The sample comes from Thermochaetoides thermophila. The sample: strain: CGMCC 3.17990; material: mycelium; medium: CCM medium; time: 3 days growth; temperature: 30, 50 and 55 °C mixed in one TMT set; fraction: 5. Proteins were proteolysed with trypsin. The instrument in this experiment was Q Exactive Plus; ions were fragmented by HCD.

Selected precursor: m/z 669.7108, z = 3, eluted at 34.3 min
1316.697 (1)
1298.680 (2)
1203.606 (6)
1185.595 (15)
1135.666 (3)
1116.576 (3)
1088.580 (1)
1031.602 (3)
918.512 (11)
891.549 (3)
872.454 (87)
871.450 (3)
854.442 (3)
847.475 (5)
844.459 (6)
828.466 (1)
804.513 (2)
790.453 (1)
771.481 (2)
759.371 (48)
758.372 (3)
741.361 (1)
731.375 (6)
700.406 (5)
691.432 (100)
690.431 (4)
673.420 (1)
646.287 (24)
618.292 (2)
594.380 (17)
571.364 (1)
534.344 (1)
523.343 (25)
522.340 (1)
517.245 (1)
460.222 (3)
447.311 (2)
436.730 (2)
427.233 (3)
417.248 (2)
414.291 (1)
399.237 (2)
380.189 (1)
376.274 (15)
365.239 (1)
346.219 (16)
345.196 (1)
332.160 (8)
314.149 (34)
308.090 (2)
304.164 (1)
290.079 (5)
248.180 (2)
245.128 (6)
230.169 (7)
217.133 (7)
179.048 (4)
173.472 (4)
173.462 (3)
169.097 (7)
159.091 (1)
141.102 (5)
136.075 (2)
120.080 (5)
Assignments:
immonium F: 120.080
int(PA-CO): 141.102
int(PA): 169.097
int(PF-CO): 217.133
tag ion: 230.169
int(PF): 245.128
int(PFS-H2O): 314.149
int(PFS): 332.160
b1: 345.196
y4++: 346.219
y1: 376.274
b2: 460.222
b3: 517.245
y2: 523.343
y3: 594.380
a4: 618.292
b4: 646.287
y4-H2O: 673.420
y4: 691.432
a5: 731.375
b5-H2O: 741.361
b5: 759.371
y5: 804.513
a6: 844.459
b6-H2O: 854.442
b6: 872.454
y6: 891.549
a8: 1088.580
b8: 1116.576
y8: 1135.666
b9-H2O: 1185.595
b9: 1203.606
b10-H2O: 1298.680
b10: 1316.697
Peptide candidates: {"[TMT6plex]-DN[Deamidated]GEILPFSIPAFK[TMT6plex]": "secure"}
Modifications: a TMT 6/10/11-plex tag on the N-terminus, deamidation on N2 and a TMT 6/10/11-plex tag on K14 | Chemical formula: C89[13C]8H149N17[15N]2O26 | Monoisotopic mass: 2006.1130 Da | Intensity explained: 85% | Bond coverage: 12 of 13 | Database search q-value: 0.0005 | Organism: Chaetomium thermophilum | Observed mass: 2006.111 Da